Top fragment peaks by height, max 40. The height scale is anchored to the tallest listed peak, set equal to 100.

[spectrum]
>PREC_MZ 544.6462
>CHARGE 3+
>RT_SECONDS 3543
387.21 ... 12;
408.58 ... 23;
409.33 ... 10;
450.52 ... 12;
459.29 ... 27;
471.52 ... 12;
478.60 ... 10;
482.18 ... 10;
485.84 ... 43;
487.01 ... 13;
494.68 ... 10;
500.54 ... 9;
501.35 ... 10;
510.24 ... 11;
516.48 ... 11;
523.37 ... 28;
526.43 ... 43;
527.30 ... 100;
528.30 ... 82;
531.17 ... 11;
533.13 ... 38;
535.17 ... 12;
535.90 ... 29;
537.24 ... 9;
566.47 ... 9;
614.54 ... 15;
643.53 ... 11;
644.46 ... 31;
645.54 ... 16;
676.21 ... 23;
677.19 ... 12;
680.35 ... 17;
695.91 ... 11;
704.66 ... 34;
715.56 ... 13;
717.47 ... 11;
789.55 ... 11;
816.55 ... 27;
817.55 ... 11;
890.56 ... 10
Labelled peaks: 387.21 y3, 500.54 y4, 644.46 y6, 715.56 y7, 717.47 b6, 523.37 b10²⁺, 485.84 b9-H2O²⁺, 614.54 b12-H2O²⁺, 459.29 b8²⁺ or b4-NH3, 816.55 y8 or b7, 645.54 y6 M+1
Possible identities:
#1 RFDGQLVTAGSIIVR (99%)
PTMs: none; Precursor mass error: +0.8 ppm; Explained intensity: 28%; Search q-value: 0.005; From protein: Large ribosomal subunit protein bL27 (rpmA, Q18B22); Position in protein: 33-47; Species: Clostridioides difficile; Order taken from the database: R1-L6, V7-T8, I13-R15

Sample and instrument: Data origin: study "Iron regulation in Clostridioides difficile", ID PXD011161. Derived from Clostridioides difficile 050-P50-2011. Conditions of this sample: material: cells (cytoplasmic proteome); genotype: wild type; treatment: low iron; dose: 0.2 µM iron; time: exponential growth phase; medium: Clostridium difficile minimal medium (CDMM). Proteins were proteolysed with trypsin. Run on LTQ Orbitrap Elite, fragmented with CID. Expect fragment mass errors of up to 0.5 m/z.